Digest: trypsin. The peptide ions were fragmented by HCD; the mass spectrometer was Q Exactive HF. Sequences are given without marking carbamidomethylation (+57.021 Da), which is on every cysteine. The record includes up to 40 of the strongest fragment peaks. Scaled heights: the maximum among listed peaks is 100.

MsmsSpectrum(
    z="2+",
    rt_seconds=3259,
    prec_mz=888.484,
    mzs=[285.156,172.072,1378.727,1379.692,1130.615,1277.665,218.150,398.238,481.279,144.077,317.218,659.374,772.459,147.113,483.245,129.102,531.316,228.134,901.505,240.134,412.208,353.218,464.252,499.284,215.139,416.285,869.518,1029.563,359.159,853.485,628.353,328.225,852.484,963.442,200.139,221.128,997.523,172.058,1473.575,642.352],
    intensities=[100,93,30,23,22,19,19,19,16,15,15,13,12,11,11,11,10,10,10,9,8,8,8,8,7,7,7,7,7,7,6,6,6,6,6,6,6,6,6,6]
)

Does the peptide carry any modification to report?
Yes. Modification entry: carbamylation on the N-terminus.

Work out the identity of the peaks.
285.156  b2
172.072  b1
1378.727  y12
1130.615  y10
1277.665  y11
218.150  y2
398.238  b3
481.279  b4-18
144.077  a1
317.218  y3
659.374  y6
772.459  y7
147.113  y1
129.102  y1-18
531.316  y5
901.505  y8
499.284  b4
215.139  internal IT
416.285  y4
1029.563  y9
359.159  internal TQE
628.353  b5-18
328.225  internal LIT
200.139  y2-18
642.352  y6-17

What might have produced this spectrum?
(+43.01)-QLITFTQELQDVVAK (90%)

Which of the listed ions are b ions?
b1, b2, b3 and b4.